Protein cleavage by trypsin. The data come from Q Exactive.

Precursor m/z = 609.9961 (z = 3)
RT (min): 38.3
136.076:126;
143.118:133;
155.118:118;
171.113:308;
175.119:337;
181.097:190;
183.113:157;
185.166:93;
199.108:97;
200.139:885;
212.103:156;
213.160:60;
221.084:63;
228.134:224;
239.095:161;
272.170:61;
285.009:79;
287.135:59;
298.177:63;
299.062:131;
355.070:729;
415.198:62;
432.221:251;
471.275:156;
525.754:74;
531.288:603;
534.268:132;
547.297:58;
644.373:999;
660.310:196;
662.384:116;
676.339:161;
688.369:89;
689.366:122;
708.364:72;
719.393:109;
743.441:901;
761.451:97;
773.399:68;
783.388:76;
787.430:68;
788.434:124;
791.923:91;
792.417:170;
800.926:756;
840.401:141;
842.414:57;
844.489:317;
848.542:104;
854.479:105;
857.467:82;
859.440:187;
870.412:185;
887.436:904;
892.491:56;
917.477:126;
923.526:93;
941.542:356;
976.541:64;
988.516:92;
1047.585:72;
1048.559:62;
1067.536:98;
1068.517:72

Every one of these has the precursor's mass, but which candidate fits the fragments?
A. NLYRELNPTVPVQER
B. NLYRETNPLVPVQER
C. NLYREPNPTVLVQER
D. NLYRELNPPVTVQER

C, i.e. NLYREPNPTVLVQER.

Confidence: 99%
What each peak is: 175.119: y1, 432.221: y3, 531.288: y4, 644.373: y5, 743.441: y6, 844.489: y7, 941.542: y8, 471.275: y8^2+, 719.393: y12^2+, 800.926: y13^2+, 857.467: y14^2+, 228.134: b2, 547.297: b4, 676.339: b5, 773.399: b6, 887.436: b7, 287.135: y2-NH3, 415.198: y3-NH3, 923.526: y8-H2O, 791.923: y13-H2O^2+, 792.417: y13-NH3^2+, 870.412: b7-NH3, 1067.536: b9-H2O, 1068.517: b9-NH3, 534.268: b9-H2O^2+, 200.139: a2, 859.440: a7, 171.113: int PT-CO, 181.097: int PT-H2O, 185.166: int VL-CO, 199.108: int PT, 212.103: int PN, 213.160: int VL, 298.177: int PTV, 136.076: Imm-Y